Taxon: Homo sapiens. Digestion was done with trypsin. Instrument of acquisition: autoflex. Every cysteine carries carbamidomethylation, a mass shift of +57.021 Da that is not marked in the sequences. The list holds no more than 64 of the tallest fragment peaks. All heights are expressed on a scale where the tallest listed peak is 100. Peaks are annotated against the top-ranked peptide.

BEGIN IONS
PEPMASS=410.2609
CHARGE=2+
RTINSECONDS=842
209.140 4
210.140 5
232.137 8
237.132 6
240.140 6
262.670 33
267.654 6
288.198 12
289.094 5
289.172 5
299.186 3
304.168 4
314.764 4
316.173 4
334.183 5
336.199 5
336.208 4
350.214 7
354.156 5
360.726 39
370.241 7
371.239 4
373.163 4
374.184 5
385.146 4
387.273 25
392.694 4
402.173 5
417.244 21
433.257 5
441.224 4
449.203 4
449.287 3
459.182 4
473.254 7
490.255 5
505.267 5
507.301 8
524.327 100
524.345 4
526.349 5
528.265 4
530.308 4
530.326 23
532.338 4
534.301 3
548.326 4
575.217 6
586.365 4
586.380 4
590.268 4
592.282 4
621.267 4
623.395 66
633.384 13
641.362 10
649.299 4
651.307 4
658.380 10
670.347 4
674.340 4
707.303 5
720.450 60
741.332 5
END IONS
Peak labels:
y4	524.327
y5	623.395
y6	720.450
y6^2+	360.726
y4^2+	262.670
y3	387.273
y2	288.198
y4-NH3	507.301
y3-NH3	370.241
int VH	237.132
int VHV	336.199
b4	433.257
int VH-CO	209.140
int VHVI	449.287
Peptide: VPVHVIR (0.99)
Modifications: none; Chemical formula: C38H66N12O8; Calculated monoisotopic mass: 818.5127 Da; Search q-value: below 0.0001; Protein: Polypeptide N-acetylgalactosaminyltransferase 1 (GALNT1, Q10472); Precursor neutral mass: 818.507 Da; Residues the ladder does not order: I6-R7